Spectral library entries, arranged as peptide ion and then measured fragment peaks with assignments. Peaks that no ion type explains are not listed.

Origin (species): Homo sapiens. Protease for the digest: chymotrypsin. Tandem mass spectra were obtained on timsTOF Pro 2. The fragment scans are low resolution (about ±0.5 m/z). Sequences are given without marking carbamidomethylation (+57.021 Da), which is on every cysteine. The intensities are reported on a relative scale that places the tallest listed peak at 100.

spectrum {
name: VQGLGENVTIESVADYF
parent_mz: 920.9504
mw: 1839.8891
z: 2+
#m/z (Th)	Abundance	assignment
285.19	12	b3
329.18	52	y2
398.27	14	b4
444.20	12	y3
497.23	24	y4-H2O
515.24	41	y4
516.25	16	y4 iso1
584.32	22	b6
585.33	10	b6 iso1
614.34	28	y5
698.36	28	b7
701.33	38	y6
702.33	13	y6 iso1
769.43	16	a8
780.39	22	b8-NH3
797.42	100	b8
798.43	29	b8 iso1
830.36	68	y7
831.36	16	y7 iso1
880.45	20	b9-H2O
898.46	41	b9
899.47	21	b9 iso1
943.45	18	y8
944.43	10	y8 iso1
993.53	21	b10-H2O
1011.54	63	b10
1012.53	27	b10 iso1
1044.48	22	y9
1122.57	15	b11-H2O
1140.57	38	b11
1141.57	17	b11 iso1
1227.59	22	b12
}
Probability: 99%